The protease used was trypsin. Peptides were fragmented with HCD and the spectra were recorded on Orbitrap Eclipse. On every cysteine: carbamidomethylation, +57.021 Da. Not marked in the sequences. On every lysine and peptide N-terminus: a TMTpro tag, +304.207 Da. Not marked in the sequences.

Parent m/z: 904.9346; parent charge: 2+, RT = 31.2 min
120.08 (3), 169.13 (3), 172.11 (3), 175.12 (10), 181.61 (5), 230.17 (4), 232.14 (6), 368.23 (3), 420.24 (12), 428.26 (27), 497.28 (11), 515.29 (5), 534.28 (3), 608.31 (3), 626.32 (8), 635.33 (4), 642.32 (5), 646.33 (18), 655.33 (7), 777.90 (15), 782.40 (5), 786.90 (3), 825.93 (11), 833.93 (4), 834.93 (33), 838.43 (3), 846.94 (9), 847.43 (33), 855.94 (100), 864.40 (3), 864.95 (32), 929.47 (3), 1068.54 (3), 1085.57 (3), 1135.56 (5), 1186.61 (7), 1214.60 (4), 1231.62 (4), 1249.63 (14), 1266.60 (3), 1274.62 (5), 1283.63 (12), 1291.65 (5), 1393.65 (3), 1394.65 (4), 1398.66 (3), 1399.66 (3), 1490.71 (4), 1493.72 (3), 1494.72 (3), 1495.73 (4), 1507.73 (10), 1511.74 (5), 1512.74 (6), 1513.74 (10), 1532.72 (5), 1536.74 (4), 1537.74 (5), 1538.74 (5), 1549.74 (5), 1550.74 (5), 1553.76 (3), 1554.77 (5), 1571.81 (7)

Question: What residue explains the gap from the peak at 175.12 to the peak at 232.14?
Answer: Observed 57.02, residue mass 57.02, matched to glycine (G).

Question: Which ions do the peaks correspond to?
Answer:
120.08  F immonium
175.12  y1
232.14  y2
420.24  b1
428.26  y4
497.28  y5-H3PO4
534.28  b2
626.32  y6-H3PO4
635.33  b3
642.32  b8-H3PO4^2+
646.33  y11-H3PO4^2+
782.40  b4
855.94  precursor-H3PO4^2+
929.47  b5
1068.54  b6-NH3
1085.57  b6
1186.61  a7
1214.60  b7
1283.63  b8-H3PO4
1291.65  y11-H3PO4

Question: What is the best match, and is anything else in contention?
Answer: DNTFFRES[+79.9663]PVGR, probability 99%

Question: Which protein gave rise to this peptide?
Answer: Periphilin-1 (PPHLN1, Q8NEY8), residues 126 to 137.

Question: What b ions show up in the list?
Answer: b1, b2, b3, b4, b5, b6 and b7.

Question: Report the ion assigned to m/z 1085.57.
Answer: The signal at m/z 1085.57 is annotated b6: the first 6 residues (DNTFFR), charge 1+.

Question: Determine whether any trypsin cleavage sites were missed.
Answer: Yes, 1; the enzyme did not cut after R6.